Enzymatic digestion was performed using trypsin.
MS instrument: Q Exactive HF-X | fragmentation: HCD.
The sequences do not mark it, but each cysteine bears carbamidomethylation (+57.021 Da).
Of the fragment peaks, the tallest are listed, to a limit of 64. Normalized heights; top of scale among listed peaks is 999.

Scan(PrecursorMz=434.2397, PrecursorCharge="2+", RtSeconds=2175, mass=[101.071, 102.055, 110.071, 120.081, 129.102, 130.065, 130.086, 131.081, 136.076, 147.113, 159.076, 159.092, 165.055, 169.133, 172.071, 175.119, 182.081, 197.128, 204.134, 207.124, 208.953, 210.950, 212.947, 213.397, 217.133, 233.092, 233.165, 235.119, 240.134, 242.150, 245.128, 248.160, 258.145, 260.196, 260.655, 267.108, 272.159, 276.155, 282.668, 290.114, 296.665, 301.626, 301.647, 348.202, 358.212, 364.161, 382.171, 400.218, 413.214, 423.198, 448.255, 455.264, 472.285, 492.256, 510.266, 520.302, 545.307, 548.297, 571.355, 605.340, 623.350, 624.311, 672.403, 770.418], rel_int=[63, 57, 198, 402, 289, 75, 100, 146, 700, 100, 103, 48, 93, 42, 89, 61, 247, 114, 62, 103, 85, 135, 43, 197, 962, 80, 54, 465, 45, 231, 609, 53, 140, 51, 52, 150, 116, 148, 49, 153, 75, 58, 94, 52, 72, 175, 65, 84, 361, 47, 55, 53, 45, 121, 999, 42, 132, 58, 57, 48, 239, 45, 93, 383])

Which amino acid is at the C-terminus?
Lysine, symbol K.

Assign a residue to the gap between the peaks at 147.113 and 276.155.
The gap is 129.042, which matches glutamate (E), residue mass 129.043.

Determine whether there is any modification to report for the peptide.
None to report.

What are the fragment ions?
147.113 = y1 +K, 276.155 = y2 +E, 413.214 = y3 +H, 510.266 = y4 +P, 623.350 = y5 +L, 770.418 = y6 +F, 245.128 = b2 +PF, 358.212 = b3 +L, 455.264 = b4 +P, 296.665 = b5(2+) +H, 129.102 = y1-18, 130.086 = y1-17, 258.145 = y2-18, 492.256 = y4-18, 605.340 = y5-18, 217.133 = a2, 207.124 = int PH-28, 235.119 = int PH, 267.108 = int HE, 348.202 = int LPH, 364.161 = int PHE, 102.055 = imm(E), 110.071 = imm(H), 120.081 = imm(F)

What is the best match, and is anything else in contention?
PFLPHEK - near certain, 99%